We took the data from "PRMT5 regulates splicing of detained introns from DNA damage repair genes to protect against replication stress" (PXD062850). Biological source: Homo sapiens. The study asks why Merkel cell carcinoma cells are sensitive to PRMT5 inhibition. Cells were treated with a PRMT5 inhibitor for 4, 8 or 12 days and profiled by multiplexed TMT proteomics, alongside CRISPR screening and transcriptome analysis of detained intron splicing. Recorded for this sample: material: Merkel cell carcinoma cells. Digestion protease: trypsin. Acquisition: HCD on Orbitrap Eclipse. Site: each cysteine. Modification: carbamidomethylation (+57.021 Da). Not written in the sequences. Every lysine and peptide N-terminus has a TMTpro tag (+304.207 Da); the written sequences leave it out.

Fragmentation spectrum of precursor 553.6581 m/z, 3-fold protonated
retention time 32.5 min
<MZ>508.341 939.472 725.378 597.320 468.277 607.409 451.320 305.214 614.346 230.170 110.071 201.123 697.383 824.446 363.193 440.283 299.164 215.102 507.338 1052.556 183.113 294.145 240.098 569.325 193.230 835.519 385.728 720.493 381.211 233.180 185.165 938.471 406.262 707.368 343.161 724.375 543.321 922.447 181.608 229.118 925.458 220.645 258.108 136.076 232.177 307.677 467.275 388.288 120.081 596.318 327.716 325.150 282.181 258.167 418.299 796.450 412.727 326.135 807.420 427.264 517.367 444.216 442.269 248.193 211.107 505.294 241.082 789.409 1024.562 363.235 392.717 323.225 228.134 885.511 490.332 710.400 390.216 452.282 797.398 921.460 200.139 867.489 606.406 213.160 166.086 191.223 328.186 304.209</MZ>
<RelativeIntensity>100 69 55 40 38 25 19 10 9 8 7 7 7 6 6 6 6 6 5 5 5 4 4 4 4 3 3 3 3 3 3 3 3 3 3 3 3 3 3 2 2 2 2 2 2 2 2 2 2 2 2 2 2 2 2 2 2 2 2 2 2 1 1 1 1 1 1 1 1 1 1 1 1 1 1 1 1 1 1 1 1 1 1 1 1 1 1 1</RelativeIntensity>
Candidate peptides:
1. YEQVDLVGK - confident, 99%
Modified residues: only the fixed ones
Formula: C63[13C]14H125N13[15N]4O22
Monoisotopic mass: 1657.9536 Da
Mass error: -0.7 ppm
Explained intensity: 77%
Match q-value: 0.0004
Species: Homo sapiens
Precursor neutral mass: 1657.952 Da
Residues whose order the peaks leave open: none
Interpreted peaks:
m/z 136.076: immonium Y
m/z 185.165: int(LV-CO)
m/z 200.139: int(QV-CO)
m/z 201.123: int(DL-CO)
m/z 213.160: int(LV)
m/z 215.102: int(VD)
m/z 228.134: int(QV)
m/z 229.118: int(DL)
m/z 240.098: int(EQ-H2O)
m/z 258.108: int(EQ)
m/z 304.209: y3++
m/z 305.214: cleaved tag
m/z 328.186: int(VDL)
m/z 343.161: int(QVD)
m/z 440.283: a1
m/z 451.320: y1
m/z 468.277: b1
m/z 490.332: y2-H2O
m/z 508.341: y2
m/z 569.325: a2
m/z 597.320: b2
m/z 607.409: y3
m/z 697.383: a3
m/z 707.368: b3-H2O
m/z 720.493: y4
m/z 725.378: b3
m/z 796.450: a4
m/z 807.420: b4-NH3
m/z 824.446: b4
m/z 835.519: y5
m/z 921.460: b5-H2O
m/z 922.447: b5-NH3
m/z 939.472: b5
m/z 1024.562: a6
m/z 1052.556: b6